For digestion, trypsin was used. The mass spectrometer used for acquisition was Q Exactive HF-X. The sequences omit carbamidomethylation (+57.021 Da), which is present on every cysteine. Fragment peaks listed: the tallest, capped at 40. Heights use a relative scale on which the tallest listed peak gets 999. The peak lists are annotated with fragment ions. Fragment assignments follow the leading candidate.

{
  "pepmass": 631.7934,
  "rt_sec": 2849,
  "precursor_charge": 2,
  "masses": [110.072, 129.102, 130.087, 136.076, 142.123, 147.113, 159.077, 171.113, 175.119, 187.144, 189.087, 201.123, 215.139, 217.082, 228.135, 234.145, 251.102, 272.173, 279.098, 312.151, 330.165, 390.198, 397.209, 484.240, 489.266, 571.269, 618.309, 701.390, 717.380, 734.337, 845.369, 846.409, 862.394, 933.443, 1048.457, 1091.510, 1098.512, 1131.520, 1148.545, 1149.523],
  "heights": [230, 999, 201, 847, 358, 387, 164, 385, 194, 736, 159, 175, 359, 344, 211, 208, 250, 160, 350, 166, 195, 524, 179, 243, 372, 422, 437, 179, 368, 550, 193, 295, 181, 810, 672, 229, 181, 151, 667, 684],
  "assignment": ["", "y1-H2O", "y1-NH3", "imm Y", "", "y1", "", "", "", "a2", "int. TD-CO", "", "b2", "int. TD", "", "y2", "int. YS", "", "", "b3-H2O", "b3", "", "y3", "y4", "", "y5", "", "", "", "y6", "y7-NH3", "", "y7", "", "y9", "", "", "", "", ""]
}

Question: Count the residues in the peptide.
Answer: The peptide has 11 residues.

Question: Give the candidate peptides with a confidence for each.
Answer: ITDAQYSSYSK (probable)
Apparently also in the isolation window: IGGTSEVEVNEK [z=2] - b2 at 171.113, b3 at 228.135, y3 at 390.198, y4 at 489.266, y5 at 618.309, y6 at 717.380, y11 at 1148.545